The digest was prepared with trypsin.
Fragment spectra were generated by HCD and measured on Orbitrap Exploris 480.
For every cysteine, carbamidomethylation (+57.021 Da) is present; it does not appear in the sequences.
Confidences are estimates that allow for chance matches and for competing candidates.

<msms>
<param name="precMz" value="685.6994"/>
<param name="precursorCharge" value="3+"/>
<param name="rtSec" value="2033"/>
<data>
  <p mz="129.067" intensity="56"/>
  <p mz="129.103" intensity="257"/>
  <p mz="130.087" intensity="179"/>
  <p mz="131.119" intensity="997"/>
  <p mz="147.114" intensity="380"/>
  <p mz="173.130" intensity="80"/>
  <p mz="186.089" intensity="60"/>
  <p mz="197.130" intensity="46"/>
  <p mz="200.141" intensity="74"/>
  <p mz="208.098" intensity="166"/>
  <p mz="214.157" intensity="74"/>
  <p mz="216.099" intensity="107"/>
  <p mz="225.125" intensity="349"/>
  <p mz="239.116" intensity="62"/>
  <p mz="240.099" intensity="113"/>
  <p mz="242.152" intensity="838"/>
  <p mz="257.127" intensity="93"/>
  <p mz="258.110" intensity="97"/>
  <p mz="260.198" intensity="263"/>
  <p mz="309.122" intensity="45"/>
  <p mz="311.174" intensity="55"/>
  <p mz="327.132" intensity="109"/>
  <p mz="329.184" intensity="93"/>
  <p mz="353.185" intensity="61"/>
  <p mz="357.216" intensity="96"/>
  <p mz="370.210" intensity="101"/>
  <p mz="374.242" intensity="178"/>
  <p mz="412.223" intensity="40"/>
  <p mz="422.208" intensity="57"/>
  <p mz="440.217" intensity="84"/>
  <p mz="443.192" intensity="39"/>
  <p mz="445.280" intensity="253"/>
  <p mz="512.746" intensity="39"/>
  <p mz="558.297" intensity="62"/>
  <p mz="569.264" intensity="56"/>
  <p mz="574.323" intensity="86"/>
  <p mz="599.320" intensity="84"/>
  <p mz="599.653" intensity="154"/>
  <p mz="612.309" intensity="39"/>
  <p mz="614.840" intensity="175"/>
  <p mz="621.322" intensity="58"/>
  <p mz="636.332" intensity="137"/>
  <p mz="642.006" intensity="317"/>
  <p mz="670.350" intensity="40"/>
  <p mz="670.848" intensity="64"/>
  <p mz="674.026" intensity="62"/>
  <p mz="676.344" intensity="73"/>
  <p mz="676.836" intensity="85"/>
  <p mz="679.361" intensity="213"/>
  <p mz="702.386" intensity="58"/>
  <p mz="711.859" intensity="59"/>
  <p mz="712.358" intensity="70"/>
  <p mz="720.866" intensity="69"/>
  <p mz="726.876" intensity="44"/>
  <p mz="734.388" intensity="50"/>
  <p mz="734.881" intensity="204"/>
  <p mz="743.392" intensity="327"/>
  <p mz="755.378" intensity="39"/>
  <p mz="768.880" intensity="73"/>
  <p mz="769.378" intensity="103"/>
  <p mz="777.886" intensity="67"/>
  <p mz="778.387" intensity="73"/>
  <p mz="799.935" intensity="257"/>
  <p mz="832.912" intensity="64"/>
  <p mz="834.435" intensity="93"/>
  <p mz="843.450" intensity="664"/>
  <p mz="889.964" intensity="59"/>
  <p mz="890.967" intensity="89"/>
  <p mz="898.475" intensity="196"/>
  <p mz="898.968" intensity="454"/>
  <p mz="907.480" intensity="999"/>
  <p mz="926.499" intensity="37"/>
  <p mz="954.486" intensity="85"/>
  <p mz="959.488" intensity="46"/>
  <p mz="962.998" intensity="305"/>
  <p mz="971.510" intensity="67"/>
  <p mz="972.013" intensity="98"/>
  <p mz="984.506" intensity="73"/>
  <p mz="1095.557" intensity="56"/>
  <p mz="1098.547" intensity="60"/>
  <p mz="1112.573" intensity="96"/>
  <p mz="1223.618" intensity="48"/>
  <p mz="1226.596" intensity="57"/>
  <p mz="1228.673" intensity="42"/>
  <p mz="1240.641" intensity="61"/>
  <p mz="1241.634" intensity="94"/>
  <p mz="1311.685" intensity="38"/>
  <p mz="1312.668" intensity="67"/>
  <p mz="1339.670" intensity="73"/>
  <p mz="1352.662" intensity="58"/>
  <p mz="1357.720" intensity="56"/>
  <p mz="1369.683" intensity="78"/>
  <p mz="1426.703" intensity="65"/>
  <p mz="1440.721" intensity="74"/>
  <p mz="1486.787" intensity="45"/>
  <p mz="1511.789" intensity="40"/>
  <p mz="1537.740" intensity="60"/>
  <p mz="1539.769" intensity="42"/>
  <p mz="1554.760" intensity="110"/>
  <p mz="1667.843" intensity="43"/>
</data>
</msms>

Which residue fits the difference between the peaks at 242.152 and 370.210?
The spacing of 128.058 matches glutamine (Q), whose residue mass is 128.059.

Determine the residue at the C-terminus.
Lysine, K.

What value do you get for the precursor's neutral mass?
2054.076 Da [(m/z − 1.00728) × 3].

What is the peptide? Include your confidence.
{"LQQSLQELREQQEANIK": "99%"}

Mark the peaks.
[(129.103, "y1-H2O+"), (130.087, "y1-NH3+"), (147.114, "y1+"), (186.089, "internal AN"), (214.157, "a2+"), (216.099, "internal QS"), (225.125, "b2-NH3+"), (240.099, "internal QE-H2O"), (242.152, "b2+"), (257.127, "internal QQ"), (258.110, "internal QE"), (260.198, "y2+"), (311.174, "internal QSL-H2O"), (329.184, "internal QSL"), (353.185, "b3-NH3+"), (357.216, "y3-NH3+"), (370.210, "b3+"), (374.242, "y3+"), (440.217, "b4-NH3+"), (443.192, "internal QEAN"), (445.280, "y4+"), (558.297, "y9++"), (574.323, "y5+"), (614.840, "y10++"), (670.350, "y11-H2O++"), (670.848, "y11-NH3++"), (679.361, "y11++"), (702.386, "y6+"), (734.388, "y12-H2O++"), (734.881, "y12-NH3++"), (743.392, "y12++"), (799.935, "y13++"), (843.450, "y14++"), (898.475, "y15-H2O++"), (898.968, "y15-NH3++"), (907.480, "y15++"), (959.488, "y8+"), (962.998, "y16-NH3++"), (971.510, "y16++"), (972.013, "y16++ isotope"), (1228.673, "y10+"), (1357.720, "y11+")]

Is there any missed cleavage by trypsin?
The number of missed sites is 1: after R9.

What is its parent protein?
Lamin-C-like (LOC113501742, A0A7E5WDM1), residues 266 to 282.

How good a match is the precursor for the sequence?
The m/z should be 685.6992 in theory, so the error is +0.4 ppm.